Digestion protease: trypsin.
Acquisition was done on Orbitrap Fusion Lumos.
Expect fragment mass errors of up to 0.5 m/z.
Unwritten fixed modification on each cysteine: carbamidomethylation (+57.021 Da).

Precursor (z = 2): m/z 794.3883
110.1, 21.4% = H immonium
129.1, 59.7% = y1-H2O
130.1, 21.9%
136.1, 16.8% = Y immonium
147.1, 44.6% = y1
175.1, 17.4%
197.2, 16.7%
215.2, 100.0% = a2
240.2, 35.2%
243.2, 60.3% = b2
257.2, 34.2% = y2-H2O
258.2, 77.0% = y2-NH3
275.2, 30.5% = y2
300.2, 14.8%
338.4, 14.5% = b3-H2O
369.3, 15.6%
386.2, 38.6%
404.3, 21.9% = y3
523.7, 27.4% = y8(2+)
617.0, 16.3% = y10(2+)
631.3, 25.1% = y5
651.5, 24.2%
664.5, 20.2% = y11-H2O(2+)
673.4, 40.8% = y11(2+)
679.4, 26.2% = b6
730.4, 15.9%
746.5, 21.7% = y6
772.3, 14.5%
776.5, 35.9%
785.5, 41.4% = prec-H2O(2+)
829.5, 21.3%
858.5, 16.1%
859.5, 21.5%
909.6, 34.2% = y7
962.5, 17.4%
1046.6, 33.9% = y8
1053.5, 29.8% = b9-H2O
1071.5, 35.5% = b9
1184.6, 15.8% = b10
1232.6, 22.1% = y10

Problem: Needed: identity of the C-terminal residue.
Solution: Lysine (K)

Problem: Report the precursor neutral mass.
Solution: By the relation M = (m/z − 1.00728) × 2, M is 1586.762 Da.

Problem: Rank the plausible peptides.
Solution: EILGEHYDNIEQK (0.99)

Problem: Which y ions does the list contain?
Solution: y1, y2, y3, y5, y6, y7, y8, y10 and y11.

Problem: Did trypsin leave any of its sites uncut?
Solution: The peptide contains none.